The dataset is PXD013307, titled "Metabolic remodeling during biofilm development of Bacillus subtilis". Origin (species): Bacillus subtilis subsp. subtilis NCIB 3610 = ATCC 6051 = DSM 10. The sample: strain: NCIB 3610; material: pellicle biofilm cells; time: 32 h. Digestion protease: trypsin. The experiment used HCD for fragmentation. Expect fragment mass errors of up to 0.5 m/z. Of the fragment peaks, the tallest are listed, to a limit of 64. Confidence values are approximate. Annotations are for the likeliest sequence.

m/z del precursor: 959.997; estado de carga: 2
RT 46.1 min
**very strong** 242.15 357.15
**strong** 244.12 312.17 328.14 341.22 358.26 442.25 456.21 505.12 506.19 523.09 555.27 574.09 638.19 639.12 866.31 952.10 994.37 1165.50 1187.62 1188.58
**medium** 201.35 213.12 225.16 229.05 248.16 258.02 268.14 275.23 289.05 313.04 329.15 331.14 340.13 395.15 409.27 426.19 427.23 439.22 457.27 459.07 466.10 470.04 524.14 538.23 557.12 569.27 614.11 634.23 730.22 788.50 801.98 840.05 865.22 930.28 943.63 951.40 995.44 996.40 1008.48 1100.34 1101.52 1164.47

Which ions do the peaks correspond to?
  248.16 y2+
  312.17 b3+
  395.15 y3+
  506.19 y4-NH3+
  523.09 y4+
  538.23 b5-NH3+
  555.27 b5+
  638.19 y5+
  639.12 y5+ M+1
  865.22 y7+
  994.37 y8+
  995.44 y8+ M+1
  1164.47 y10+

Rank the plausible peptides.
VVLQDLSGIENIDQM(ox)TK
Probability correct: 0.99

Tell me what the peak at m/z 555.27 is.
m/z 555.27 is b5+: the first 5 residues (VVLQD), charge 1+.

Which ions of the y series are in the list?
y2, y3, y4, y5, y7, y8 and y10.